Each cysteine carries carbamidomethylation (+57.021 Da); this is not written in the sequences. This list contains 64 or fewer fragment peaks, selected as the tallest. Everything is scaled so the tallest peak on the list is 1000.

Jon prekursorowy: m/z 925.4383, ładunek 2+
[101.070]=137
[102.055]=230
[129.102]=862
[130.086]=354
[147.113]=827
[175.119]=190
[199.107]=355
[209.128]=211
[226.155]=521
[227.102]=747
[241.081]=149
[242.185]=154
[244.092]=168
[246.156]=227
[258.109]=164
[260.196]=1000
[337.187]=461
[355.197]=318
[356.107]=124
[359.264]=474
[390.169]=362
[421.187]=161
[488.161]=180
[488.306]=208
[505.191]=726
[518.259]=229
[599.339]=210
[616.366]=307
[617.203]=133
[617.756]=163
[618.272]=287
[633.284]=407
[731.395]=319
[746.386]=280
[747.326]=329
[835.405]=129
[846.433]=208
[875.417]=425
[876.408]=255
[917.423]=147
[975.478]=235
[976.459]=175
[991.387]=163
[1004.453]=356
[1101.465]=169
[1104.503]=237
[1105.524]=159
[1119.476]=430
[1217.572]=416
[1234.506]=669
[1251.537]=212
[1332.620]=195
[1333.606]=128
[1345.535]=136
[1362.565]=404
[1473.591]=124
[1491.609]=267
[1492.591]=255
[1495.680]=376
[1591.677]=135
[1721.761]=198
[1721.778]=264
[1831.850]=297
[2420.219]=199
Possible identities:
  KPEYDLEEDDQEVLK - 0.99
Modified residues: none | Molecular formula: C80H124N18O32 | Monoisotopic mass: 1848.8629 Da | Matched intensity: 76% | Order not fixed by the main ion series: none
Marked peaks: y1 +K = 147.11, y2 +L = 260.20, y3 +V = 359.26, y4 +E = 488.31, y5 +Q = 616.37, y6 +D = 731.40, y9 +EED = 1104.50, y10 +L = 1217.57, y11 +D = 1332.62, y12 +Y = 1495.68, y14 +PE = 1721.78, b2 +KP = 226.16, b3 +E = 355.20, b4 +Y = 518.26, b5 +D = 633.28, b7 +LE = 875.42, b8 +E = 1004.45, b9 +D = 1119.48, b10 +D = 1234.51, b10++ = 617.76, b11 +Q = 1362.57, b12 +E = 1491.61, y1-H2O = 129.10, y1-NH3 = 130.09, y2-H2O = 242.19, y5-NH3 = 599.34, b2-NH3 = 209.13, b3-H2O = 337.19, b9-H2O = 1101.47, b11-NH3 = 1345.54, b12-H2O = 1473.59, a8 = 976.46, int(PE-CO) = 199.11, int(PE) = 227.10, int(DQ) = 244.09, int(QE) = 258.11, int(EDDQ) = 488.16, int(PEYD) = 505.19, int(PEYDL) = 618.27, Imm-Q = 101.07, Imm-E = 102.06

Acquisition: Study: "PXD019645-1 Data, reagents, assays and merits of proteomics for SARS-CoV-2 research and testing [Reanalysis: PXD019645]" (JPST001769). Cell line proteomes, likely fractionated for deep coverage and in part stable isotope labelled; LC-MS/MS on Orbitrap Fusion Lumos; reprocessed with MaxQuant. Protein digestion was performed with trypsin. Data were collected on Orbitrap Fusion Lumos.